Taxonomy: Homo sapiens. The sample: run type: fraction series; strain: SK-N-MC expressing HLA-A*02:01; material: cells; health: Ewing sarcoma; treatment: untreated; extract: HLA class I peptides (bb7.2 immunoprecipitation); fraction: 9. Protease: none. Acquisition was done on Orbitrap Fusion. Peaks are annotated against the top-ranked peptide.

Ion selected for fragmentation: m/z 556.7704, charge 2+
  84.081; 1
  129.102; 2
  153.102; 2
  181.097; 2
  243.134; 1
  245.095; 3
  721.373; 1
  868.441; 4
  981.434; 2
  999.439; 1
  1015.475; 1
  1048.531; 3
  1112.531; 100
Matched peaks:
  721.373 y7
  868.441 y8
  1015.475 y9
  245.095 b2
  981.434 b9
  243.134 y2-H2O
  181.097 b2-CH4SO
  1112.531 p
  84.081 imm. K-NH3
Call: PM[+15.9949]FSGKSTEL, strong, 90%
Calculated mass: 1111.5220 Da; Precursor error: +3.8 ppm; Matched intensity: 94%; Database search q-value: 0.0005; Source protein: Thymidine kinase, cytosolic (TK1, P04183); Protein positions: 27-36; Precursor neutral mass: 1111.526 Da; Order not fixed by the main ion series: S4-E9